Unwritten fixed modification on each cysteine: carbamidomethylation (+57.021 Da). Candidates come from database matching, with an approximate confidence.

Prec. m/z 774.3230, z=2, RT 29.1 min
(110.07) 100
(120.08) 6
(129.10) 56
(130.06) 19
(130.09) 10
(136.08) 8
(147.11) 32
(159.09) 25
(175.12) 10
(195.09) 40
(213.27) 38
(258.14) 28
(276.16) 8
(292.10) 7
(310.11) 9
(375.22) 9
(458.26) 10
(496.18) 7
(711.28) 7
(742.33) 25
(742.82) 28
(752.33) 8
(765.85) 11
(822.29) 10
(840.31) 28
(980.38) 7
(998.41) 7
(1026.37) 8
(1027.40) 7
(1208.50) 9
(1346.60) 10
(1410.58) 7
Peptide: HGDGENTEWM[+15.9949]VEK
Posterior probability: 99%
Runners-up: nothing close
Modified residues: oxidation on M10 | Elemental formula: C64H94N18O25S | Calculated mass: 1546.6358 Da | Error: -2.8 ppm | Explained intensity: 76% | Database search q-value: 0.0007 | Species: Dreissena polymorpha
Identified fragments: 110.07 is immonium H, 129.10 is y1-H2O, 130.09 is y1-NH3, 147.11 is y1, 159.09 is immonium W, 195.09 is b2, 258.14 is y2-H2O, 276.16 is y2, 292.10 is b3-H2O, 310.11 is b3, 375.22 is y3, 458.26 is y4-CH4SO, 496.18 is b5, 711.28 is b7, 742.33 is precursor-CH4SO^2, 742.82 is precursor-CH4SO^2 M+1, 822.29 is b8-H2O, 840.31 is b8, 1208.50 is b11-CH4SO, 1410.58 is y12

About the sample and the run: Origin (species): Dreissena polymorpha. The digestion used trypsin. The instrument used was Q Exactive.